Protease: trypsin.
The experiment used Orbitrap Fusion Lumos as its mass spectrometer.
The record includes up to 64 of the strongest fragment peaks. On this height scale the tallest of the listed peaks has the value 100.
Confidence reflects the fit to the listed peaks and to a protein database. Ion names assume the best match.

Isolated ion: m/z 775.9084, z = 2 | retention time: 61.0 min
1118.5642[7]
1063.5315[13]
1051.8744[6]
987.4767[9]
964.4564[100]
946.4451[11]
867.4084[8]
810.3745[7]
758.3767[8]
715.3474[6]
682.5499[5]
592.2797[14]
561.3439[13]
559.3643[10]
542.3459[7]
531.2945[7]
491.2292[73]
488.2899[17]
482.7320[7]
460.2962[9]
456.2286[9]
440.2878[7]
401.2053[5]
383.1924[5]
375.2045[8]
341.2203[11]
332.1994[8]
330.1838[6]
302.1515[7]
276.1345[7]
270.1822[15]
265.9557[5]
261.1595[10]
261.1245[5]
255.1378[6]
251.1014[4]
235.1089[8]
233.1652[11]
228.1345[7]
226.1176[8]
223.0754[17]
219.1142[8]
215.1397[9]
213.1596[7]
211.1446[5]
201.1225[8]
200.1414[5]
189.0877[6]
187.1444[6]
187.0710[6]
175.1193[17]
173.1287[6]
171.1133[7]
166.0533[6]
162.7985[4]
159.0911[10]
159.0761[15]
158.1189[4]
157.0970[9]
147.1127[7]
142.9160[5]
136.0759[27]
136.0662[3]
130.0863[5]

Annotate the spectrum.
130.0863,y_1-NH3
147.1127,y_1
157.0970,b_2
171.1133,int. AV
213.1596,int. VL
219.1142,int. FA
226.1176,int. PGA
233.1652,int. LF-CO
261.1595,int. LF
270.1822,b_3
276.1345,int. GAF
332.1994,int. LFA
460.2962,a_5
482.7320,y_10(2+)
488.2899,b_5
491.2292,y_5
592.2797,y_6
810.3745,y_8
867.4084,y_9
946.4451,y_10-H2O
964.4564,y_10
1063.5315,y_11

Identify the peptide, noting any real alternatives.
GVLFAVPGAFTPGCSK - 99%